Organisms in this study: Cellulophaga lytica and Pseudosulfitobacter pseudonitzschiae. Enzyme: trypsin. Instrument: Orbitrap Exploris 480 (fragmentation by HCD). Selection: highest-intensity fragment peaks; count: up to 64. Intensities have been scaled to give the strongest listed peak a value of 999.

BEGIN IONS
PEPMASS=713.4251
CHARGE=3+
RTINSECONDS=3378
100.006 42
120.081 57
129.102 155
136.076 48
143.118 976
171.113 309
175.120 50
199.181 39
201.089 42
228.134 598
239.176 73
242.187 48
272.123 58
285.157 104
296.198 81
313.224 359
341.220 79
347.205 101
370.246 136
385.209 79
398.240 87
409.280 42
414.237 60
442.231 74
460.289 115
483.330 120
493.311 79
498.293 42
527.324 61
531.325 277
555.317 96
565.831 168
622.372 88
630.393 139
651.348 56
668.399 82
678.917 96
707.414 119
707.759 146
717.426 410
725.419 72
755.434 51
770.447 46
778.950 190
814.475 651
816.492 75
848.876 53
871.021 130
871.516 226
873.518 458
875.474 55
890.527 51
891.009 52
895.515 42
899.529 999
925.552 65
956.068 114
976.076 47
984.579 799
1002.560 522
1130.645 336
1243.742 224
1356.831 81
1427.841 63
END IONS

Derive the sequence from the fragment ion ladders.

Given a precursor m/z of 713.4251 and a charge of 3+, the neutral mass equals 2137.253 Da.

The y series goes from the C-terminus, and its starting value is water plus a proton (19.018):
y1 175.120: +156.102 = R
y3 347.205: +172.085 = a gap that may be A + T (this step gives no order)
y4 460.289: +113.084 = L/I
y5 531.325: +71.036 = A
y6 630.393: +99.068 = V
y7 717.426: +87.033 = S
y8 816.492: +99.066 = V
y9 873.518: +57.026 = G
y10 1002.560: +129.042 = E
y11 1130.645: +128.085 = K
y12 1243.742: +113.097 = L/I
y13 1356.831: +113.089 = L/I
Remaining mass between the last y ion and MH+: 781.43 = unidentified residues

b-ion ladder, read starting at the N-terminus, from a single proton (1.007):
b2 171.113: +170.106 = a gap that may be A + V, or G + L/I (this step gives no order)
b3 228.134: +57.021 = G
b4 341.220: +113.086 = L/I
b5 398.240: +57.020 = G
b(n) 895.515: +497.275 = unidentified residues

Across the two ladders, b 398.240 to the complement of y 1356.831: 384.20 = unidentified residues

Together the steps give (170.106 Da)GLG(384.20 Da)LLKEGVSVAL(172.085 Da)R, with each open stretch written as its mass. L is written for L/I.

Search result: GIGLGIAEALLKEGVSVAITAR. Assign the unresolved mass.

GI weighs 170.106, for the gap of 170.106.
IAEA weighs 384.201, for the gap of 384.20.
TA weighs 172.085, for the gap of 172.085.
Whole peptide: calculated 2137.247 Da, measured 2137.253.

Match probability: 99%
Peak annotations: 899.529 (y18²⁺) | 143.118 (a2) | 984.579 (y20²⁺) | 814.475 (y16²⁺) | 228.134 (b3) | 1002.560 (y10) | 873.518 (y9) | 717.426 (y7) | 313.224 (a4) | 1130.645 (y11) | 171.113 (b2) | 531.325 (y5) | 871.516 (y17²⁺+i) | 1243.742 (y12) | 778.950 (y15²⁺) | 565.831 (y11²⁺) | 630.393 (y6) | 370.246 (a5) | 871.021 (y17²⁺) | 707.414 (prec-H2O³⁺) | 460.289 (y4) | 956.068 (y19²⁺) | 347.205 (y3) | 678.917 (y13²⁺) | 622.372 (y12²⁺) | 398.240 (b5) | 1356.831 (y13) | 385.209 (int(IAEA)) | 493.311 (b6-H2O) | 341.220 (b4) | 816.492 (y8) | 414.237 (int(KEGV)) | 272.123 (int(AEA)) | 891.009 (y18-NH3²⁺) | 890.527 (y18-H2O²⁺) | 175.120 (y1) | 242.187 (int(LK)) | 976.076 (y20-NH3²⁺) | 770.447 (y15-NH3²⁺) | 201.089 (int(AE)) | 895.515 (b10)